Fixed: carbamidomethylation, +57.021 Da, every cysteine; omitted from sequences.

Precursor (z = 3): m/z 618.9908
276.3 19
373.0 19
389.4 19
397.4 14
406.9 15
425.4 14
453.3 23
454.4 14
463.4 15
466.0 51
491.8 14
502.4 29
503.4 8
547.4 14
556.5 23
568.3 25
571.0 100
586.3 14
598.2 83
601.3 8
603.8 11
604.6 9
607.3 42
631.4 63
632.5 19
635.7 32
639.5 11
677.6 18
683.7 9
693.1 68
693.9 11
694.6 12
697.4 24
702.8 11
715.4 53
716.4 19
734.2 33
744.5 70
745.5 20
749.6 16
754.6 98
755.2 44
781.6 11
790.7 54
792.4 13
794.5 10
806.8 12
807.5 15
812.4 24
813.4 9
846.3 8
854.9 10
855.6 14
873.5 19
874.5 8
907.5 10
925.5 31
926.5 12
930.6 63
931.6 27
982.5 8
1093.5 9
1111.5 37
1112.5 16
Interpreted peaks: 276.3 = y2; 389.4 = y3; 502.4 = y4; 631.4 = y5; 744.5 = y6; 373.0 = y6^2; 873.5 = y7; 930.6 = y8; 466.0 = y8^2; 571.0 = y10^2; 635.7 = y11^2; 693.1 = y12^2; 749.6 = y13^2; 586.3 = b5; 715.4 = b6; 812.4 = b7; 925.5 = b8; 463.4 = b8^2; 982.5 = b9; 491.8 = b9^2; 1111.5 = b10; 556.5 = b10^2; 677.6 = b12^2; 734.2 = b13^2; 790.7 = b14^2; 453.3 = b4-18; 568.3 = b5-18; 697.4 = b6-18; 907.5 = b8-18; 547.4 = b10-18^2; 603.8 = b11-18^2; 781.6 = b14-18^2; 503.4 = y4 M+1; 632.5 = y5 M+1; 716.4 = b6 M+1; 745.5 = y6 M+1; 813.4 = b7 M+1; 874.5 = y7 M+1; 926.5 = b8 M+1; 931.6 = y8 M+1; 1112.5 = b10 M+1
Assignment: ELDLDEPLGELELIEK
How sure: high
Modifications: none
Chemical formula: C82H135N17O31
Monoisotopic mass: 1853.9510 Da
Error: -0.2 ppm
Matched intensity: 70%
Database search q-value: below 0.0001
Protein match: glycine dehydrogenase (aminomethyl-transferring) (CGI_10021361, K1RG52)

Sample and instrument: The origin of the sample is Magallana gigas. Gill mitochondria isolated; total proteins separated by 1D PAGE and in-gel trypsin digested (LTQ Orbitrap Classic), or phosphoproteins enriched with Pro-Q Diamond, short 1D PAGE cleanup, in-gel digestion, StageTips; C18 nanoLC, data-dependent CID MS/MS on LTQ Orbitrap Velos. The sample: material: gill mitochondria; extract: phosphoprotein-enriched mitochondrial proteins. Peptides were produced with trypsin as the protease. Fragment masses are of low resolution, good to about 0.5 m/z.